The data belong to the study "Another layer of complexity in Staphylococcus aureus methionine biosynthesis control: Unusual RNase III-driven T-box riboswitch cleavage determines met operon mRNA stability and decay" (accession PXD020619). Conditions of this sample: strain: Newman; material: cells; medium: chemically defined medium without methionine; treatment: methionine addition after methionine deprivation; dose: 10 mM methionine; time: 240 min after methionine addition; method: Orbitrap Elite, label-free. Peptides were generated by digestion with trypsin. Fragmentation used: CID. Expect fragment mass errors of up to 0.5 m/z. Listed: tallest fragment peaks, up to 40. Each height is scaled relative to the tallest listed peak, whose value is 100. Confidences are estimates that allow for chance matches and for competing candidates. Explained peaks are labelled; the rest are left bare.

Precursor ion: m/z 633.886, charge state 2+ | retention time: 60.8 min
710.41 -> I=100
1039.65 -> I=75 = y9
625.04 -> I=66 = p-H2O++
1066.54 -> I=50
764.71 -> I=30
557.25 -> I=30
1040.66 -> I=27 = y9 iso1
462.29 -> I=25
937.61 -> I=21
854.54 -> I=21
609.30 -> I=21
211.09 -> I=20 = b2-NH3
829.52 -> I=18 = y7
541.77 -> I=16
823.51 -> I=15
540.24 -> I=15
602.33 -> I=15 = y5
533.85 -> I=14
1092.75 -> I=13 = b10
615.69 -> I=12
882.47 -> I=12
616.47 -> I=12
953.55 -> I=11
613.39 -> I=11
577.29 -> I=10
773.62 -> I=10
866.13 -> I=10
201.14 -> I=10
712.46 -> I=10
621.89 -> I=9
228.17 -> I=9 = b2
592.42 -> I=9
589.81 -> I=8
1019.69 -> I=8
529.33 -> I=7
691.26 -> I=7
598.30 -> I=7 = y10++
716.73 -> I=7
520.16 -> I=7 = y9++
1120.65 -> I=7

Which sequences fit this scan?
  ARPINLLNSLR, high

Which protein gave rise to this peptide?
Phosphoribosylformylglycinamidine synthase subunit PurL (purL, A6QFS7), residues 128 to 138.

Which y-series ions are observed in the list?
y5, y7, y9 and y10.

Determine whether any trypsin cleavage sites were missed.
Zero missed sites.